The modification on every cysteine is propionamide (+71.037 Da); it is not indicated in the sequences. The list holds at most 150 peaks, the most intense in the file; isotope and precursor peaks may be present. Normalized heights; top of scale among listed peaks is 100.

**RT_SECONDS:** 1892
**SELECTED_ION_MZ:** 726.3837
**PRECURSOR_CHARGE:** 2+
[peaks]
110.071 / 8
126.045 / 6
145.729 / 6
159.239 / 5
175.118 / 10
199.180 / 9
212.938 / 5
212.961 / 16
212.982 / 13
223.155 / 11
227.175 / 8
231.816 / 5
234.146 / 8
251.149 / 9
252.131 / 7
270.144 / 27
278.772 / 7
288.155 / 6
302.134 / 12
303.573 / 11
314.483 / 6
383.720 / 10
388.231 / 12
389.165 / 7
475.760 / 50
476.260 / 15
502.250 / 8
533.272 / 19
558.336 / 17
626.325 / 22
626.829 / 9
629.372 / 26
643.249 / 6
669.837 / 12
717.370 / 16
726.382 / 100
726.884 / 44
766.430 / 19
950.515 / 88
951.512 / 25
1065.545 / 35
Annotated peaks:
y1	175.118
y3	388.231
y5	558.336
y6	629.372
y7	766.430
y7++	383.720
y9	950.515
y9++	475.760
y10	1065.545
y10++	533.272
y12++	626.325
y13++	669.837
b3	288.155
b5	502.250
b3-H2O	270.144
prec-H2O++	717.370
prec++	726.382
int. SVD	302.134
int. SSVD	389.165
imm. H	110.071
y9++ isotope	476.260
y12++ isotope	626.829
prec++ isotope	726.884
y9 isotope	951.512
Interpretation: LSSVDPSHAAVVNR
ID confidence: 99%
Runners-up: none
Modifications: none
Mass error: +0.0 ppm
Share of listed intensity explained: 81%
Bonds covered: 10 of 13
Protein match: Glycine N-acyltransferase (GLYAT, Q2KIR7)
Observed mass: 1450.753 Da

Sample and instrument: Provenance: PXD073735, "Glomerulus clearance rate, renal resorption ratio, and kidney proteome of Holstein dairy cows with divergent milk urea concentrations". Sample from Bos taurus. Experimental condition: strain: German Holstein; material: kidney cortex and medulla; medium: total mixed ration, 15% crude protein. The protease used was trypsin. Acquisition instrument: Q Exactive HF.